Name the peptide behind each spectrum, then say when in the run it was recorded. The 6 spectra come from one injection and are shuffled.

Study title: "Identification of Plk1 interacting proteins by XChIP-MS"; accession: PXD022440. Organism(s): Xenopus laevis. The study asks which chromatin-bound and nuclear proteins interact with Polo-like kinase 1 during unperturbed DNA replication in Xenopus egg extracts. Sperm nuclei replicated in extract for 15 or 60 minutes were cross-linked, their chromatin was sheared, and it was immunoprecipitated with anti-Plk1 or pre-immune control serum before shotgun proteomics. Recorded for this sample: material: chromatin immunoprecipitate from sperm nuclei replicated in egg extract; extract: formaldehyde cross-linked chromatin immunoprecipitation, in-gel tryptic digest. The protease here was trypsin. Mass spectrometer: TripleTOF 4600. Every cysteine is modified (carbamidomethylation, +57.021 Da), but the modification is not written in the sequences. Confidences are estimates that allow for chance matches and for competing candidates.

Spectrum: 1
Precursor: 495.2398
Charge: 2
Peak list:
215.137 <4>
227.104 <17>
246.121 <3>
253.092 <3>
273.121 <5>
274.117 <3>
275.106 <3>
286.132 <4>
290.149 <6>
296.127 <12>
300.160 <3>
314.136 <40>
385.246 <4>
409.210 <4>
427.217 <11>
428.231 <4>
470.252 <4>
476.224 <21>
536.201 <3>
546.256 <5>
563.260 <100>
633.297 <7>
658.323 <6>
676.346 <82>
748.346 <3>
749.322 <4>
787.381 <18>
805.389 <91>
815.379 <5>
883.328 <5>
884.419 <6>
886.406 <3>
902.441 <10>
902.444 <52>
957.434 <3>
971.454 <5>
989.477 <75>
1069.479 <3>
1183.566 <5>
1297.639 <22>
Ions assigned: [(290.149, "y2 +DR"), (476.224, "y3 +W"), (563.260, "y4 +S"), (676.346, "y5 +I"), (805.389, "y6 +E"), (902.441, "y7 +P"), (314.136, "b3 +SPE"), (427.217, "b4 +I"), (273.121, "y2-NH3"), (787.381, "y6-H2O"), (296.127, "b3-H2O"), (409.210, "b4-H2O"), (989.477, "p"), (227.104, "int. PE")]
Assignment: SPEISWDR
How sure: 99%
Recorded at 65.4 min

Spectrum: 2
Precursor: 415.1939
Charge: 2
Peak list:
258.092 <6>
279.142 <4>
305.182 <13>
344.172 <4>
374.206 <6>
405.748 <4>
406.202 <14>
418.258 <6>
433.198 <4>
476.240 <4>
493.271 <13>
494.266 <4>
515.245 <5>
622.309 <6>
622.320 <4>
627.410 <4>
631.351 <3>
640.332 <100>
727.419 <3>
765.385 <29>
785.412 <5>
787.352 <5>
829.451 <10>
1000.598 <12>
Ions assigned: [(305.182, "y3 +SAK"), (493.271, "y5 +ST"), (640.332, "y6 +F"), (476.240, "y5-NH3"), (622.320, "y6-H2O")]
Assignment: [Acetyl]-M[Oxidation]FSTSAK
How sure: 98%
Recorded at 49.5 min

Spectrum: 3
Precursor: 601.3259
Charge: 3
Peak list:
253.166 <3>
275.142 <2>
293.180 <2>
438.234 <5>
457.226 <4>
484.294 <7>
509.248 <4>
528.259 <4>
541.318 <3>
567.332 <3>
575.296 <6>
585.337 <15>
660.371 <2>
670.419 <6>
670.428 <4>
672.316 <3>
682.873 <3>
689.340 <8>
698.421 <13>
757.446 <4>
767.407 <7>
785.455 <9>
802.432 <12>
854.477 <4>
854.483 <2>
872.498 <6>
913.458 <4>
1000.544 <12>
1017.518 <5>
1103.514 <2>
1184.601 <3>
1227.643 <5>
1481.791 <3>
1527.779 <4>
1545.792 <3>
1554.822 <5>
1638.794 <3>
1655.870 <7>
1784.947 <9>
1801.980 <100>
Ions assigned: [(438.234, "y3 +YQK"), (575.296, "y4 +H"), (689.340, "y5 +N"), (802.432, "y6 +L"), (1017.518, "y8 +SQ"), (484.294, "b4"), (585.337, "b5 +T"), (698.421, "b6 +L"), (785.455, "b7 +S"), (872.498, "b8 +S"), (1000.544, "b9 +Q"), (682.873, "b12²⁺ +LNH"), (1527.779, "b13 +Y"), (1655.870, "b14 +Q"), (672.316, "y5-NH3"), (913.458, "y7-NH3"), (457.226, "y7-NH3²⁺"), (253.166, "b2-NH3"), (567.332, "b5-H2O"), (854.477, "b8-H2O"), (670.428, "a6"), (528.259, "int. LNHY")]
Assignment: LRVDTLSSQLNHYQK
How sure: 99%
Recorded at 66.9 min

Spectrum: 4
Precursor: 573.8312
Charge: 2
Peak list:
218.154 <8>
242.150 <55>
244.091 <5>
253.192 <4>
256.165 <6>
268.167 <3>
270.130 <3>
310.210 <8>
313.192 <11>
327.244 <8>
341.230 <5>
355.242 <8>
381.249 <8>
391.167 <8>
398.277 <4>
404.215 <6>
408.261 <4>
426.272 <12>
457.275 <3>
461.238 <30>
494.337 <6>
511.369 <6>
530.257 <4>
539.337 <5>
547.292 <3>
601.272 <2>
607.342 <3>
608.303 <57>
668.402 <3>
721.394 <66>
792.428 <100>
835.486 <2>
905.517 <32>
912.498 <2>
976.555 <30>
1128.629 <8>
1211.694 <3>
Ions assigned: [(218.154, "y2 +AK"), (404.215, "y4 +GE"), (461.238, "y5 +G"), (608.303, "y6 +F"), (721.394, "y7 +L"), (792.428, "y8 +A"), (905.517, "y9 +L"), (976.555, "y10 +A"), (242.150, "b3 +GLA"), (426.272, "b5 +LA"), (408.261, "b5-H2O"), (668.402, "b7-H2O"), (398.277, "a5"), (256.165, "int. ALA")]
Assignment: GLALALFGGEAK
How sure: 99%
Recorded at 121.0 min

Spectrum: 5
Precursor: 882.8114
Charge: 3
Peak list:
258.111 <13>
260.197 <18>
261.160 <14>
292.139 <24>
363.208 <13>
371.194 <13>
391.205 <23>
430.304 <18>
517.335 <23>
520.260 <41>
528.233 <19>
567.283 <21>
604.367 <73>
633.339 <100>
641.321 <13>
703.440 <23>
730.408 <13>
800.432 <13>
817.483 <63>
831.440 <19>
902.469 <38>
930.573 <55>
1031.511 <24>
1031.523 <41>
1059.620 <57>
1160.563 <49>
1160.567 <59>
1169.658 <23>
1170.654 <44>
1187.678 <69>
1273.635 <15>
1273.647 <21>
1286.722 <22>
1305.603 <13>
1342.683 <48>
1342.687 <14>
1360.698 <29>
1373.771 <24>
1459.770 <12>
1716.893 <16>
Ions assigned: [(260.197, "y2 +LK"), (430.304, "y4 +AV"), (517.335, "y5 +S"), (604.367, "y6 +S"), (703.440, "y7 +V"), (817.483, "y8 +N"), (930.573, "y9 +L"), (1059.620, "y10 +E"), (1187.678, "y11 +Q"), (1286.722, "y12 +V"), (1373.771, "y13 +S"), (292.139, "b3 +PGH"), (391.205, "b4 +V"), (520.260, "b5 +E"), (633.339, "b6 +L"), (831.440, "b8 +PT"), (902.469, "b9 +A"), (1031.511, "b10 +E"), (1160.563, "b11 +E"), (1273.647, "b12 +L"), (1360.698, "b13 +S"), (1459.770, "b14 +V"), (1169.658, "y11-H2O"), (1170.654, "y11-NH3"), (1342.683, "b13-H2O"), (258.111, "int. QE"), (371.194, "int. QEL"), (528.233, "int. PTAEE"), (641.321, "int. PTAEEL")]
Assignment: PGHVELPTAEELSVQELNVSSAVLK
How sure: 98%
Recorded at 134.6 min

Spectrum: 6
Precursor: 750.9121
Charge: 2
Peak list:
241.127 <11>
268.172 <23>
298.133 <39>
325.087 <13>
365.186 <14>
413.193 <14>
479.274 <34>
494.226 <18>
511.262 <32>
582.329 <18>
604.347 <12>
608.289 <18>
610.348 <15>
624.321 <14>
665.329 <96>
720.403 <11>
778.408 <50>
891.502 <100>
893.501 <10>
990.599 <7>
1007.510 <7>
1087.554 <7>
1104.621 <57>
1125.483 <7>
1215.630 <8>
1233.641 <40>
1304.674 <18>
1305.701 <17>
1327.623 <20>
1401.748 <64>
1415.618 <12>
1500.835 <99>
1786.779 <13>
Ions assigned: [(665.329, "y7"), (778.408, "y8 +I"), (891.502, "y9 +L"), (1104.621, "y11 +NV"), (1233.641, "y12 +E"), (1304.674, "y13 +A"), (1401.748, "y14 +P"), (893.501, "b9"), (1215.630, "y12-H2O"), (494.226, "b5-NH3")]
Assignment: VPAENVLIGEGAGFK
How sure: 99%
Recorded at 103.2 min